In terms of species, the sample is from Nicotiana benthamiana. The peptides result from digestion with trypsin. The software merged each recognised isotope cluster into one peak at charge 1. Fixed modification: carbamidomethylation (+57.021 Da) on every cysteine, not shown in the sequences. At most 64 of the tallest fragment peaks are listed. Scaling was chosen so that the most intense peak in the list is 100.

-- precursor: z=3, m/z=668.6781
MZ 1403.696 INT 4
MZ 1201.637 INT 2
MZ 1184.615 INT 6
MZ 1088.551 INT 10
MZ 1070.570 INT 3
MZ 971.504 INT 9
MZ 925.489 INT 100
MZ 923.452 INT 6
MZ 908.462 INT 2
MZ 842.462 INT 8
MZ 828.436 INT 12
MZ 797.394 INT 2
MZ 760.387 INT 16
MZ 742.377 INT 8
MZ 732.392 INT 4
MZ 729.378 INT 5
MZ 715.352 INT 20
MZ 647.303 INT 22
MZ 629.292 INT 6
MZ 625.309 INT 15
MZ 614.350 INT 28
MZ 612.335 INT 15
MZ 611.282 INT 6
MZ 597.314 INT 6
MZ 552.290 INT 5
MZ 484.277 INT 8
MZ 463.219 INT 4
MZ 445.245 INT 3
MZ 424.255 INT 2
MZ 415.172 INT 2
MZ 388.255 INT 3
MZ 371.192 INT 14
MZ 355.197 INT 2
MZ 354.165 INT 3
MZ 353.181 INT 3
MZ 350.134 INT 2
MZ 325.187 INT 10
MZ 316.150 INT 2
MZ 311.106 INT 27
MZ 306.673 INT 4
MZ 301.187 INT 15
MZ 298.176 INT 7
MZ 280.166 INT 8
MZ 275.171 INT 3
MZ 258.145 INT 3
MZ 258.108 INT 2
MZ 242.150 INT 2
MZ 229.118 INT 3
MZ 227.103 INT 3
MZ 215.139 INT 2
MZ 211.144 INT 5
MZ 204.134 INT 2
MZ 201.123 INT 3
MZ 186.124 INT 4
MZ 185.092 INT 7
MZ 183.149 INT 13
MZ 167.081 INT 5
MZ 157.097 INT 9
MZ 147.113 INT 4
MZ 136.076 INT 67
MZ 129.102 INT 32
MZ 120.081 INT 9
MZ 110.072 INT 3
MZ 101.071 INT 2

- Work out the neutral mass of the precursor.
  Take the m/z, subtract 1.00728, multiply what remains by 3, and you get 2003.012 Da.

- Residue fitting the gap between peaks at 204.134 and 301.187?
  A gap of 97.053 fits proline (P), residue mass 97.053.

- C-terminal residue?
  That is lysine (K).

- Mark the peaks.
  110.072 imm. H | 120.081 imm. F | 129.102 a2 | 136.076 imm. Y | 147.113 y1 | 157.097 b2 | 167.081 internal PS-H2O | 183.149 internal PL-CO | 185.092 internal PS | 186.124 y2-H2O | 201.123 internal SL | 204.134 y2 | 211.144 internal PL | 229.118 internal DL | 280.166 internal PSL-H2O | 298.176 internal PSL | 301.187 y3 | 316.150 internal SDL | 350.134 internal FSD | 415.172 internal YNH | 445.245 internal PSLF | 463.219 internal LFSD | 552.290 y5 | 625.309 internal PLYNH | 647.303 internal PSLFSD | 715.352 y6 | 828.436 y7 | 908.462 y8-NH3 | 925.489 y8 | 1088.551 y9 | 1184.615 y10-NH3 | 1201.637 y10 | 1403.696 y12

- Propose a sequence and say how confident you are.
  {"GVPSLFSDLYPLYNHPGK": "99%"}

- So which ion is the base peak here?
  m/z 925.489 is assigned as y8, that is, the last 8 residues (PLYNHPGK), charge 1+.

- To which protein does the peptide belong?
  N-alpha-acetyltransferase 16, NatA auxiliary subunit (LOC104248435, A0A1U7YFV7, Nicotiana sylvestris), residues 329 to 346; the same sequence is also encoded elsewhere (other genes: 2).